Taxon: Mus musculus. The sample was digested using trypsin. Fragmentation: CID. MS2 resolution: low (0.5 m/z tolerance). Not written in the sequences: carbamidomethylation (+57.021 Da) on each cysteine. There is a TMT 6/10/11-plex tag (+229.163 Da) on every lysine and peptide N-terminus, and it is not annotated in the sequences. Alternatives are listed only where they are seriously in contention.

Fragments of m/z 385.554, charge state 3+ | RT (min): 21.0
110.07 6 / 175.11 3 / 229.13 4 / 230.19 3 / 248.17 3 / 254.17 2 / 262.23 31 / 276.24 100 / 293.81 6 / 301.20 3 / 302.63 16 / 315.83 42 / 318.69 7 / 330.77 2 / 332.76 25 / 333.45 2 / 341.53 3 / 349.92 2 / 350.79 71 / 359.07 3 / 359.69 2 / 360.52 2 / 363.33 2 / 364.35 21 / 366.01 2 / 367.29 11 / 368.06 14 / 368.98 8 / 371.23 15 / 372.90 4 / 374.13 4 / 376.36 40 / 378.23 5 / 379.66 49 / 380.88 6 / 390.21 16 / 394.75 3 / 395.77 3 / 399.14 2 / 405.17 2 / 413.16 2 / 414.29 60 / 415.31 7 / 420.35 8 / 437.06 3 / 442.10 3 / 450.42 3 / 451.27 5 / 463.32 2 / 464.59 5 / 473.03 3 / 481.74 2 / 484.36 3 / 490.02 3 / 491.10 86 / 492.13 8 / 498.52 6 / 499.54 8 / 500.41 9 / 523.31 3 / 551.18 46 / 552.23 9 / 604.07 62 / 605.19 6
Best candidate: ALHLDSNR, 0.99
Mods: only the fixed ones; Calculated mass: 1153.6407 Da; Intensity explained: 62%; Cleavages seen: 6 of 7; Neutral mass: 1153.640 Da; Stretches of unproven order: S6-N7
Peaks accounted for: 110.07 [imm(H)]; 175.11 [y1]; 276.24 [b3^2]; 301.20 [b1]; 302.63 [y5^2]; 332.76 [b4^2]; 371.23 [y6^2]; 376.36 [y3]; 379.66 [p-H2O^3]; 390.21 [b5^2]; 414.29 [b2]; 415.31 [b2 isotope]; 491.10 [y4]; 492.13 [y4 isotope]; 551.18 [b3]; 552.23 [b3 isotope]; 604.07 [y5]; 605.19 [y5 isotope]